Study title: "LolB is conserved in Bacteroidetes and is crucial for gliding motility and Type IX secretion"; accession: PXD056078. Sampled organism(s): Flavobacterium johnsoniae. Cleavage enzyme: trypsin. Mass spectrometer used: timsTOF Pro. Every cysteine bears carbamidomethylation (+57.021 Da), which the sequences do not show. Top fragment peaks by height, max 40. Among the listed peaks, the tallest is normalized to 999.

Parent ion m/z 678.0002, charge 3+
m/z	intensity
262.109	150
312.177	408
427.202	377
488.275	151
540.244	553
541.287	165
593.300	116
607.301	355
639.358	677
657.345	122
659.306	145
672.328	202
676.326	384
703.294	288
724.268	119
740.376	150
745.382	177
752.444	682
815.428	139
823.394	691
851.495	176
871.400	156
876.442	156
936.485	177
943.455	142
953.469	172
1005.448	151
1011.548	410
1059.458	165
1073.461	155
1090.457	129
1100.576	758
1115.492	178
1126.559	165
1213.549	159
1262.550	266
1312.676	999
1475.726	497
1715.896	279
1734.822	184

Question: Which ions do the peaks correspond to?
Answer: {"y2": 312.18, "y3": 427.20, "y10²⁺": 607.30, "y5": 639.36, "p-NH3³⁺": 672.33, "b6-NH3": 703.29, "y6": 752.44, "y7": 851.50, "y16-H2O²⁺": 943.46, "y8": 1011.55, "y9": 1126.56, "b11-H2O": 1262.55, "y11": 1312.68, "y12": 1475.73}

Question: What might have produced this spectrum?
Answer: QGLEEYVSDCVIVLDHR, probability 0.99